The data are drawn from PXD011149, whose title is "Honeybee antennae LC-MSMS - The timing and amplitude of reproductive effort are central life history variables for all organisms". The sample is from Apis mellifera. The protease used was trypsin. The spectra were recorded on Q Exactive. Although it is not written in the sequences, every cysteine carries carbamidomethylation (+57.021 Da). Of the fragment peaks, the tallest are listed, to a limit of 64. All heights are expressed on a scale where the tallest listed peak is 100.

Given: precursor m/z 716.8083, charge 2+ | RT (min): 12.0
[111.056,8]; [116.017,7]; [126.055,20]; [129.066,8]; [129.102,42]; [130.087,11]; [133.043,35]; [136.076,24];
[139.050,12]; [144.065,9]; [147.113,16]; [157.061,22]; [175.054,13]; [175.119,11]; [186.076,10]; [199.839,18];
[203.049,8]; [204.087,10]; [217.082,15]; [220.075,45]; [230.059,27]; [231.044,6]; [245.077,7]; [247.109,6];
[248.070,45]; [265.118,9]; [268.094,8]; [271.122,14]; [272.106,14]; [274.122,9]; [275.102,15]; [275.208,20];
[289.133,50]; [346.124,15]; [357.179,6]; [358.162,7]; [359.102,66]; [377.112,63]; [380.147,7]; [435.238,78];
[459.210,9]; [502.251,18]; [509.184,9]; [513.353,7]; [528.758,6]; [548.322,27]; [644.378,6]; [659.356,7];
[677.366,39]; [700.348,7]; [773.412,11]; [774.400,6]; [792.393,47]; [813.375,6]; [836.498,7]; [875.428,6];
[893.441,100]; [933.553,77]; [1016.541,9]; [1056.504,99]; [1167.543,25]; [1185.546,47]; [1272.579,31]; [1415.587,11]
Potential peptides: {"CSEYTDEICKK": 0.99}
Modified residues: only the fixed ones
Chemical formula: C58H93N15O23S2
Calculated monoisotopic mass: 1431.6010 Da
Error: +0.7 ppm
Bond coverage: 10 of 10
Species: Apis mellifera
Fragment matches:
| m/z | ion |
|---|---|
| 147.113 | y1 +K |
| 275.208 | y2 +K |
| 435.238 | y3 +C |
| 548.322 | y4 +I |
| 677.366 | y5 +E |
| 792.393 | y6 +D |
| 893.441 | y7 +T |
| 1056.504 | y8 +Y |
| 528.758 | y8 2+ |
| 1185.546 | y9 +E |
| 1272.579 | y10 +S |
| 248.070 | b2 +CS |
| 377.112 | b3 +E |
| 129.102 | y1-H2O |
| 130.087 | y1-NH3 |
| 659.356 | y5-H2O |
| 875.428 | y7-H2O |
| 1167.543 | y9-H2O |
| 230.059 | b2-H2O |
| 359.102 | b3-H2O |
| 133.043 | a1 |
| 220.075 | a2 |
| 217.082 | internal SE |
| 245.077 | internal DE |
| 247.109 | internal YT-H2O |
| 265.118 | internal YT |
| 274.122 | internal IC |
| 289.133 | internal CK |
| 346.124 | internal TDE |
| 358.162 | internal DEI |
| 380.147 | internal SEY |
| 459.210 | internal TDEI |
| 509.184 | internal EYTD |
| 136.076 | imm Y |